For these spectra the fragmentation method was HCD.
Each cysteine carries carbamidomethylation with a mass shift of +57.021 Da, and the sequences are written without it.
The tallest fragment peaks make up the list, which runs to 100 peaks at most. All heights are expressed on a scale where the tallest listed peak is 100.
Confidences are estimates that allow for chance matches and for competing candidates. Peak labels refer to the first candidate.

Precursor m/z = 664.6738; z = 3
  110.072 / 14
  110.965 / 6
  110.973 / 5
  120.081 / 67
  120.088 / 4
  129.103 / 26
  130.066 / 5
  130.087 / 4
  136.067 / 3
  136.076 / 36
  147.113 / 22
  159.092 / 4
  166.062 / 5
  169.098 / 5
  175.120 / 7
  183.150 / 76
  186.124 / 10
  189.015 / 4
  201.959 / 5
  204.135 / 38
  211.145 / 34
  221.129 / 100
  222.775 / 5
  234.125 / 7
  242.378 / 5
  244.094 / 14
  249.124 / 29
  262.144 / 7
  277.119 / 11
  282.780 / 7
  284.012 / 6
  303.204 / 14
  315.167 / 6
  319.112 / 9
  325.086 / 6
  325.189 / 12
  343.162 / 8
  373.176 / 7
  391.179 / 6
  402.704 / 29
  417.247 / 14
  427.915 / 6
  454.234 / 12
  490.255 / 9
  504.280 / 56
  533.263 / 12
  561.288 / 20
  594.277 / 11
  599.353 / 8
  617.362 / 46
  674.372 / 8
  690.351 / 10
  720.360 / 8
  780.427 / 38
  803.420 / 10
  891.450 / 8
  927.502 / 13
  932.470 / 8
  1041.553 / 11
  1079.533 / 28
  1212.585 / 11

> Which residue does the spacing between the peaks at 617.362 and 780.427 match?
The two peaks differ by 163.065; this matches tyrosine (Y), residue mass 163.063.

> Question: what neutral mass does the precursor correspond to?
1991.000 Da, calculated as (m/z − 1.00728) × 3.

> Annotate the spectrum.
147.11 (y1); 204.14 (y2); 303.20 (y3); 417.25 (y4); 504.28 (y5); 617.36 (y6); 780.43 (y7); 927.50 (y8); 720.36 (y12++); 211.15 (b2); 325.19 (b3); 454.23 (b4); 690.35 (b6); 402.70 (b7++); 533.26 (b9++); 1212.59 (b10); 129.10 (y1-H2O); 130.09 (y1-NH3); 186.12 (y2-H2O); 599.35 (y6-H2O); 183.15 (a2); 244.09 (int. NE); 315.17 (int. LSN); 343.16 (int. NEV); 110.07 (imm. H); 120.08 (imm. F); 136.08 (imm. Y)

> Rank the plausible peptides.
PLNEVHNFNFYLSNVGK (confident, 99%)

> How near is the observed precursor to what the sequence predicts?
A theoretical m/z of 664.6706 puts the error at +4.7 ppm.

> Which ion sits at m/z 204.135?
m/z 204.135 represents y2, namely the last 2 residues (GK), charge 1+.